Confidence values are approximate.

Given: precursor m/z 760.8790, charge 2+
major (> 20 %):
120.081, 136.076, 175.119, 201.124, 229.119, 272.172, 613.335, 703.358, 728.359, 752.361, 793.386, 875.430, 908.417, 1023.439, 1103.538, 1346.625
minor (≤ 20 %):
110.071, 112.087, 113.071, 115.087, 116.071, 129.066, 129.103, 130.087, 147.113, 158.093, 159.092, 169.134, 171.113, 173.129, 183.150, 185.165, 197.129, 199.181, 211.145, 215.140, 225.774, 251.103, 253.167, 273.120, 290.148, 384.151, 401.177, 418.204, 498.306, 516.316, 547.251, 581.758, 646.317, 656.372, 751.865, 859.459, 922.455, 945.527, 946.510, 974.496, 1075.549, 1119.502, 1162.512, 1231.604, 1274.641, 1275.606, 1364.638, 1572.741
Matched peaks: 112.087 immonium R-NH3 | 120.081 immonium F | 158.093 y1-NH3+ | 175.119 y1+ | 201.124 a2+ | 229.119 b2+ | 273.120 y2-NH3+ | 290.148 y2+ | 401.177 y3-NH3+ | 418.204 y3+ | 498.306 b4+ | 547.251 y4+ | 581.758 y9-NH3++ | 613.335 b5+ | 646.317 y5+ | 703.358 y11++ | 728.359 b6+ | 751.865 prec-H2O++ | 752.361 prec-NH3++ | 793.386 y6+ | 875.430 b7+ | 908.417 y7+ | 974.496 b8+ | 1023.439 y8+ | 1075.549 a9+ | 1103.538 b9+ | 1162.512 y9-NH3+ | 1231.604 b10+ | 1275.606 y10-NH3+ | 1346.625 b11+
Best match: DLLRDDFVEQDR [highly likely]
Mods: none | Formula: C64H101N19O24 | Precursor error: +11.0 ppm | Share of listed intensity explained: 68% | Backbone bonds with an ion: 10 of 11 | Peptide ends: one end was not made by the enzyme | Residues the ladder does not order: L3-R4

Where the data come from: Proteolysis: trypsin. The fragments were produced by HCD.